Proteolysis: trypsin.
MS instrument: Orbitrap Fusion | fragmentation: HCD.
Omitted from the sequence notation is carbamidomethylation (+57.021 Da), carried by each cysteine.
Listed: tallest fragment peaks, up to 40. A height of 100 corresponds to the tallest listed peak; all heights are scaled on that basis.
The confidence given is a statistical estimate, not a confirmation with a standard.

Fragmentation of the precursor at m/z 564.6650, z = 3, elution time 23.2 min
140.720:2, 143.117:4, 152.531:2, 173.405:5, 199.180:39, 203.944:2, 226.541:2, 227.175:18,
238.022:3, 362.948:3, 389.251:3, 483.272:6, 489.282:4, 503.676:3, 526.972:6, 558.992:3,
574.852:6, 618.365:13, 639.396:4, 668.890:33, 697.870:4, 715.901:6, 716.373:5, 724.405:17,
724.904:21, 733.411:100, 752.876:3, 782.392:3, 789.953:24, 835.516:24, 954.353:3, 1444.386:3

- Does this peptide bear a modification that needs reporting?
  None to report.

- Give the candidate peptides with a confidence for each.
  IIETSANKPVHLTLR - confident, 99%

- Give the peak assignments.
  y(3)+ 389.251, y(5)+ 639.396, y(7)+ 835.516, y(10)++ 574.852, y(11)++ 618.365, y(12)++ 668.890, y(13)++ 733.411, y(14)++ 789.953, y(14)+++ 526.972, b(2)+ 227.175, y(13)-H2O++ 724.405, y(13)-NH3++ 724.904, a(2)+ 199.180, parent-NH3+++ 558.992